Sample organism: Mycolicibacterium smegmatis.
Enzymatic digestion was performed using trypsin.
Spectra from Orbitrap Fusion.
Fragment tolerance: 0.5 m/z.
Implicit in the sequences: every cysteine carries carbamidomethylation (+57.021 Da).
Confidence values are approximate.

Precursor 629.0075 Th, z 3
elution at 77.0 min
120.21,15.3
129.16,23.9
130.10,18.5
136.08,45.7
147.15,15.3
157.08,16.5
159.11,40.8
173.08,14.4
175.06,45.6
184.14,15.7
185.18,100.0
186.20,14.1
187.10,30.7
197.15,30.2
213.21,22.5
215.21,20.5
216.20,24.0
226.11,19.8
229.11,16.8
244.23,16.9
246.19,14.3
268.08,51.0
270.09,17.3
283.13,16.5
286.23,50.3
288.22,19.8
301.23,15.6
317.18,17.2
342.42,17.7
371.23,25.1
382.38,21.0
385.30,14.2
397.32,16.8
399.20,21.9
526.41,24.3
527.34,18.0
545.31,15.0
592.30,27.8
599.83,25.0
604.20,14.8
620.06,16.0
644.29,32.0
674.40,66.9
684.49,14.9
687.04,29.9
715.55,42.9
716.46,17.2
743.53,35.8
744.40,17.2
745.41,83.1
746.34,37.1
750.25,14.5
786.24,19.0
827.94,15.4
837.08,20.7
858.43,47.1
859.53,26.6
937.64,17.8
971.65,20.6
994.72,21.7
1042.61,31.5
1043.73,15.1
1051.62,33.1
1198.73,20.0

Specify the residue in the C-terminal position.
It is arginine (R).

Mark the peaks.
185.18	a_2
175.06	y_1
715.55	y_15^2+
159.11	W immonium
743.53	y_7
1051.62	y_11
644.29	y_6
687.04	y_14^2+
599.83	y_12^2+
526.41	y_11^2+
213.21	b_2
837.08	y_17^2+
1198.73	y_12
937.64	y_9
270.09	b_3
317.18	y_3
744.40	y_7 M+1
157.08	y_1-H2O
120.21	F immonium
246.19	y_2

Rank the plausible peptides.
LVGWGSSFGGGHVLTLAAR (prob. 0.99)

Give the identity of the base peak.
The peak at m/z 185.18 belongs to a_2, i.e. the first 2 residues (LV), charge 1+, minus CO.

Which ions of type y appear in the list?
y1, y2, y3, y6, y7, y9, y11, y12, y14, y15 and y17.

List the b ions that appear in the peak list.
b2 and b3.

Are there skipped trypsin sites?
Missed sites: 0.